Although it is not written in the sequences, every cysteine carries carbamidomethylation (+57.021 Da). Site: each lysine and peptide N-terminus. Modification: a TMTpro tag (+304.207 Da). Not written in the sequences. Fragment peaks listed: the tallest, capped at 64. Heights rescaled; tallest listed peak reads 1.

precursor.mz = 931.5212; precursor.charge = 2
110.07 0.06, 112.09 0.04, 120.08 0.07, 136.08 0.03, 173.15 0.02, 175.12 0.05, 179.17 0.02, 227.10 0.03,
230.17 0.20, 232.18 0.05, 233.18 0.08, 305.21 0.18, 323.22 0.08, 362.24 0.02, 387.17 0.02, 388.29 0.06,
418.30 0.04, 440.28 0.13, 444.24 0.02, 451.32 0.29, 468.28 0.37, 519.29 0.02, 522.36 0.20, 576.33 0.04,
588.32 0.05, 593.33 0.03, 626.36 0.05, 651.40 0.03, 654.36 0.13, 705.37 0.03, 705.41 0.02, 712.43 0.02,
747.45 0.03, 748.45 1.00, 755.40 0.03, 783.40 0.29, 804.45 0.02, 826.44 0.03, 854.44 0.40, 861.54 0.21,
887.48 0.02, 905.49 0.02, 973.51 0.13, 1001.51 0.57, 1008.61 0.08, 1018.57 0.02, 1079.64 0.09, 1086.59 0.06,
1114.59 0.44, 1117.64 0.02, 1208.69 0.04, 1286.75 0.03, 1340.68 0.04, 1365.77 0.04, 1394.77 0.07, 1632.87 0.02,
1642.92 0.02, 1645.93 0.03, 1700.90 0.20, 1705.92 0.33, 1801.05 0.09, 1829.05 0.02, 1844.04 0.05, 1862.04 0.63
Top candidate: YWEAFLPEAK, very strong
Elemental formula: C78[13C]14H134N14[15N]4O22
Error: +0.4 ppm
Share of listed intensity explained: 75%
Bonds covered: 9 of 9
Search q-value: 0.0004
Organism: Python bivittatus
Peak assignments: y(1) at 451.32 | y(2) at 522.36 | y(3) at 651.40 | y(4) at 748.45 | y(5) at 861.54 | y(6) at 1008.61 | y(7) at 1079.64 | y(8) at 1208.69 | y(9) at 1394.77 | b(1) at 468.28 | b(2) at 654.36 | b(3) at 783.40 | b(4) at 854.44 | b(5) at 1001.51 | b(6) at 1114.59 | b(8) at 1340.68 | a(1) at 440.28 | a(2) at 626.36 | a(3) at 755.40 | a(4) at 826.44 | a(5) at 973.51 | a(6) at 1086.59 | precursor at 1862.04 | internal-PE at 227.10 | internal-WEA at 387.17 | F immonium at 120.08 | Y immonium at 136.08 | whole tag at 305.21

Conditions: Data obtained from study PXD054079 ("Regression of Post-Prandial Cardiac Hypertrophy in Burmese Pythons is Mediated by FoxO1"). Species: Python bivittatus. The sample was digested using trypsin. The data come from Q Exactive HF-X. Note that fragments of known charge are reported as if singly charged.